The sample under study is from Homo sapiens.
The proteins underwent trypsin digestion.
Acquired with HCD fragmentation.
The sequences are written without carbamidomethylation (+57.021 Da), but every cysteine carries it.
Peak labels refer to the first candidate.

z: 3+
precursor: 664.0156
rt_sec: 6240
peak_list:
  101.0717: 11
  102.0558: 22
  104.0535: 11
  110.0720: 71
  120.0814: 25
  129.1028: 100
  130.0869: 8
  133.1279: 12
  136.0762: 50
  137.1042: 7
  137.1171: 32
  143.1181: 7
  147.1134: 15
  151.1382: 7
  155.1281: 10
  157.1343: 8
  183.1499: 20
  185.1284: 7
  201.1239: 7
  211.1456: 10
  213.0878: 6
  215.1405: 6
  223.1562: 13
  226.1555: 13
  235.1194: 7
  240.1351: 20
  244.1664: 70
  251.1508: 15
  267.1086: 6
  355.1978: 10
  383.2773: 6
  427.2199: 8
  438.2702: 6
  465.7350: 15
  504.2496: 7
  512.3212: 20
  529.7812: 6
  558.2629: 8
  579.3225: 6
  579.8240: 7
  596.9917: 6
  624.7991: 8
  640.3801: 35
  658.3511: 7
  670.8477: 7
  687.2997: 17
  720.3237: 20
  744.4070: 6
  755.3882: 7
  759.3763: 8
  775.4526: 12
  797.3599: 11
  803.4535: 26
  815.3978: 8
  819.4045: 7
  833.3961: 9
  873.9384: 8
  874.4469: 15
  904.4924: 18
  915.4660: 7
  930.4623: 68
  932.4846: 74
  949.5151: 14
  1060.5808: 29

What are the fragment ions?
Q immonium 101.0717
E immonium 102.0558
M immonium 104.0535
y1-H2O 129.1028
y1-NH3 130.0869
Y immonium 136.0762
y1 147.1134
internal-PL-CO 183.1499
internal-LS 201.1239
internal-PL 211.1456
y2-H2O 226.1555
y2 244.1664
y3-H2O 355.1978
b3 383.2773
internal-PLSE 427.2199
y8²⁺ 465.7350
y4 504.2496
b4 512.3212
y9²⁺ 529.7812
internal-PLSEM 558.2629
b9²⁺ 579.3225
b9²⁺ 13C 579.8240
b5 640.3801
internal-PLSEME 687.2997
y6 720.3237
y7-H2O 815.3978
b14²⁺ 873.9384
b14²⁺ 13C 874.4469
a7 904.4924
b7-NH3 915.4660
y8 930.4623
b7 932.4846
b8 1060.5808

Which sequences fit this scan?
1. RILEQYEKPLSEMEPK | 0.99

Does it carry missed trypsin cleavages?
The number of missed sites is 1: after R1.

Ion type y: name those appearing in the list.
y1, y2, y4, y6, y8 and y9.

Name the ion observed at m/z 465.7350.
The peak at m/z 465.7350 is assigned to y8²⁺, which represents the last 8 residues (PLSEMEPK), charge 2+.